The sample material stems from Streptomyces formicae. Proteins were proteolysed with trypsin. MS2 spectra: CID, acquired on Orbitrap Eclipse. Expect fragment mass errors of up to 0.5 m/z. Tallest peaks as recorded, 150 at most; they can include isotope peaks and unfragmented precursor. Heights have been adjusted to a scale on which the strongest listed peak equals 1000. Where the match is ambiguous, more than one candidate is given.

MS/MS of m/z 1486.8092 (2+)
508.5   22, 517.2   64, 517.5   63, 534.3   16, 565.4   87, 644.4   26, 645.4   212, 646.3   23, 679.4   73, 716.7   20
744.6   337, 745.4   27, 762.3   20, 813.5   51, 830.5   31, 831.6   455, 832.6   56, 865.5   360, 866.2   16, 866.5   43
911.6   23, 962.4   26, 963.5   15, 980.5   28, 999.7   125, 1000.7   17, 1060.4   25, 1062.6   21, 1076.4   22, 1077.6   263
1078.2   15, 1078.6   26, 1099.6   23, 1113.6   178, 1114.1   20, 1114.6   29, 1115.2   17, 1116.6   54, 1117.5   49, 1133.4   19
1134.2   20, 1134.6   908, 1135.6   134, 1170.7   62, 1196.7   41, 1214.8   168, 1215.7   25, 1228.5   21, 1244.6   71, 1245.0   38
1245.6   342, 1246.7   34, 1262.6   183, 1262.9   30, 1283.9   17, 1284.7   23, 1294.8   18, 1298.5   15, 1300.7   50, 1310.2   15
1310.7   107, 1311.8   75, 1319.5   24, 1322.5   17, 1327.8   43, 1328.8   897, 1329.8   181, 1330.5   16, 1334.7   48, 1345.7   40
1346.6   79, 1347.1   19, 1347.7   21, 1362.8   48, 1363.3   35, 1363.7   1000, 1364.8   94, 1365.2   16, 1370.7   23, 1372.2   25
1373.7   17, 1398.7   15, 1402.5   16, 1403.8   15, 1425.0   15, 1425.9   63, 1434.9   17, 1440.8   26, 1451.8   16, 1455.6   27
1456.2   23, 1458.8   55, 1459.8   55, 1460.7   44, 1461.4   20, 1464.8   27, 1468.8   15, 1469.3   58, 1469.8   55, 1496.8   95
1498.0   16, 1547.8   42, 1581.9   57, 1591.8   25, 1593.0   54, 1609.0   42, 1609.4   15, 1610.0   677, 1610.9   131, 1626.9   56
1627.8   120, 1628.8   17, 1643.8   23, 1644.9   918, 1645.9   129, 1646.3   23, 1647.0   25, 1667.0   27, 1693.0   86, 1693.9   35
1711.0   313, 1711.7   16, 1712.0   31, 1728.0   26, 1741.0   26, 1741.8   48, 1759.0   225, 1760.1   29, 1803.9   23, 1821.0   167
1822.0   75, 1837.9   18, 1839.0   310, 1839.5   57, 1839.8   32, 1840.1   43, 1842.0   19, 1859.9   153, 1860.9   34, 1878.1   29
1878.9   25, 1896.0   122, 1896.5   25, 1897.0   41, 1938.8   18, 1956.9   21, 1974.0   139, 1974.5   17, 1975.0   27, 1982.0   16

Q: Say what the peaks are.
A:
1363.7  y_10
1644.9  y_13
1134.6  y_8
1328.8  b_10
1610.0  b_13
831.6  b_5
865.5  y_5
1245.6  y_9-NH3
744.6  b_4
1711.0  b_14
1839.0  b_15
1077.6  y_7
1759.0  y_14
645.4  b_3
1262.6  y_9
1329.8  b_10 iso1
1113.6  b_8
1214.8  b_9
1821.0  b_15-H2O
1859.9  y_15
1974.0  y_16
1135.6  y_8 iso1
1610.9  b_13 iso1
1645.9  y_13 iso1
999.7  b_7
1896.0  b_16
1627.8  y_13-NH3
1310.7  b_10-H2O
1496.8  b_12
1364.8  y_10 iso1
565.4  y_3
1693.0  b_14-H2O
679.4  y_4
1425.9  b_11
517.5  b_2
1626.9  y_13-H2O
832.6  b_5 iso1
1458.8  y_11-H2O
1116.6  y_8-H2O
1593.0  b_13-NH3
813.5  b_5-H2O
1300.7  a_10
1547.8  y_12
1196.7  b_9-H2O
1246.7  y_9-NH3 iso1
1860.9  y_15 iso1
1760.1  y_14 iso1
1878.1  b_16-H2O
980.5  y_6
745.4  b_4 iso1
1741.0  y_14-H2O
1878.9  b_16-H2O iso1
1215.7  b_9 iso1
646.3  b_3 iso1
911.6  b_6-NH3
1000.7  b_7 iso1
1628.8  y_13-NH3 iso1
1498.0  b_12 iso1

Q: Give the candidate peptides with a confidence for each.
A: [+304.2071]-LVQVSPANTNPALTQGPDWNGGK[+304.2071] - near certain, 99%

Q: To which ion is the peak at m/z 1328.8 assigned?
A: m/z 1328.8 corresponds to b_10, i.e. the first 10 residues (LVQVSPANTN), charge 1+.

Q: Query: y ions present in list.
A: y3, y4, y5, y6, y7, y8, y9, y10, y12, y13, y14, y15 and y16.

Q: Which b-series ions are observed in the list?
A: b2, b3, b4, b5, b7, b8, b9, b10, b11, b12, b13, b14, b15 and b16.